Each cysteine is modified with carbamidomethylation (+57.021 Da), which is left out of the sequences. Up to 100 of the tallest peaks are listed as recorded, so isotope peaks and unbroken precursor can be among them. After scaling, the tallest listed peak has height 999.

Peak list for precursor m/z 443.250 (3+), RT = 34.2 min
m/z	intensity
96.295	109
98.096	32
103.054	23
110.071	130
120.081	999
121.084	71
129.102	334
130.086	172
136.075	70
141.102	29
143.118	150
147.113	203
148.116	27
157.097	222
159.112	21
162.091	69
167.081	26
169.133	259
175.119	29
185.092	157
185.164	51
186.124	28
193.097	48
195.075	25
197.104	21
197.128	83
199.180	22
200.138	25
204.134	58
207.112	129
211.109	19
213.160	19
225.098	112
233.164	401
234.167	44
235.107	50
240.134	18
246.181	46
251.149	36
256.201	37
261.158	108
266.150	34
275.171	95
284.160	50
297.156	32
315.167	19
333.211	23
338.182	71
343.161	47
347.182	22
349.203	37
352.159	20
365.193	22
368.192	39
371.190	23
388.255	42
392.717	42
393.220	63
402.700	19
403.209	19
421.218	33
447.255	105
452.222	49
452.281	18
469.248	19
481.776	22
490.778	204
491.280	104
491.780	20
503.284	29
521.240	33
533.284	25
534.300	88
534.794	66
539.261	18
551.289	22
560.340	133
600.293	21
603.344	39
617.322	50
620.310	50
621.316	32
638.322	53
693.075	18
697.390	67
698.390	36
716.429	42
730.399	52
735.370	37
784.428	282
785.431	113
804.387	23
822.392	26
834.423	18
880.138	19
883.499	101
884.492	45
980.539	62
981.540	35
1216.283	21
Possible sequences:
1. IFSPVSHLNSVK: confident
Modifications: none
Explained intensity: 73%
Backbone bonds with an ion: 10 of 11
Protein match: Oligopeptidase A (prlC, P27298)
Position in protein: 66-77
Taxon: Escherichia coli
Neutral mass: 1326.728 Da
Stretches of unproven order: I1-F2
Fragment ions:
imm H 110.071
imm F 120.081
imm F M+1 121.084
y1-H2O+ 129.102
y1-NH3+ 130.086
y1+ 147.113
y1+ M+1 148.116
SP-CO internal 157.097
SP-H2O internal 167.081
PV-CO internal 169.133
SP internal 185.092
SH-CO internal 197.104
PV internal 197.128
FS-CO internal 207.112
SH internal 225.098
a2+ 233.164
a2+ M+1 234.167
FS internal 235.107
y2+ 246.181
HL internal 251.149
b2+ 261.158
SPV-H2O internal 266.150
SPV internal 284.160
LNS-H2O internal 297.156
LNS internal 315.167
y3+ 333.211
SHL internal 338.182
y6++ 349.203
HLN internal 365.193
SPVS internal 371.190
y7++ 392.717
PVSH internal 421.218
y4+ 447.255
SHLN internal 452.222
y9-H2O++ 481.776
y9++ 490.778
y9++ M+1 491.280
y9++ M+2 491.780
y10++ 534.300
y5+ 560.340
y6+ 697.390
y6+ M+1 698.390
y7+ 784.428
y7+ M+1 785.431
y8+ 883.499
y9+ 980.539
y9+ M+1 981.540

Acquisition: Sample from Escherichia coli. Proteolysis: trypsin. Instrument used: Q Exactive. Fragmentation used: HCD.